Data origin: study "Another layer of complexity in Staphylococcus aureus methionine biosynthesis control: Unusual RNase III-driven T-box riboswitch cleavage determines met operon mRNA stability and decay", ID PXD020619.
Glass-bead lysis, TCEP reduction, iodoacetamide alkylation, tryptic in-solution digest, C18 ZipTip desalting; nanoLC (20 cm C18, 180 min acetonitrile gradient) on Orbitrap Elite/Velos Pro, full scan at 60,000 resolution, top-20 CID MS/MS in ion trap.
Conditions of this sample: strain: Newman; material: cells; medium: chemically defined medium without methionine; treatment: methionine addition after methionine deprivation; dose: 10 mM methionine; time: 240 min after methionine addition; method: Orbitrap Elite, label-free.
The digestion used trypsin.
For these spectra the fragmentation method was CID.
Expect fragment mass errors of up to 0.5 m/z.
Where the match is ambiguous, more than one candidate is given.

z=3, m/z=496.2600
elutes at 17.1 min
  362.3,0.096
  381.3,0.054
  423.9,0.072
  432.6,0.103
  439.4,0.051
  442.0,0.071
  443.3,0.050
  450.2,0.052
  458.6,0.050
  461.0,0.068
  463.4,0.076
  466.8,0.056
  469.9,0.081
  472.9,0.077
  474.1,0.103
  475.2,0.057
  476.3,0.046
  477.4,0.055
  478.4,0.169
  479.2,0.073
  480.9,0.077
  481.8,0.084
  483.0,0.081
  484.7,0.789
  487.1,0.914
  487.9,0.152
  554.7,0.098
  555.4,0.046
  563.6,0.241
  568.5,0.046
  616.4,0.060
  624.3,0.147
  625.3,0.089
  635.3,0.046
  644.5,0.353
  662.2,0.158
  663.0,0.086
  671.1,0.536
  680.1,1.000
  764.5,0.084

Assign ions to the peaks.
362.3 y3, 477.4 y4, 624.3 y5, 381.3 y6++, 644.5 y10++, 680.1 y11++, 432.6 b7++, 671.1 b11++, 563.6 b9++ or b5

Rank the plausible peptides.
* KASLYYHFDSKK [0.99]

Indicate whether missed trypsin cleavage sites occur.
2 (after K1 and K11).

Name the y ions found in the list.
y3, y4, y5, y6, y10 and y11.

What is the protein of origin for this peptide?
Biofilm operon icaADBC HTH-type negative transcriptional regulator IcaR (icaR, A6QKF4), residues 34 to 45.

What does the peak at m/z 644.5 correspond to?
Ion y10++ is the peak at m/z 644.5: the last 10 residues (SLYYHFDSKK), charge 2+.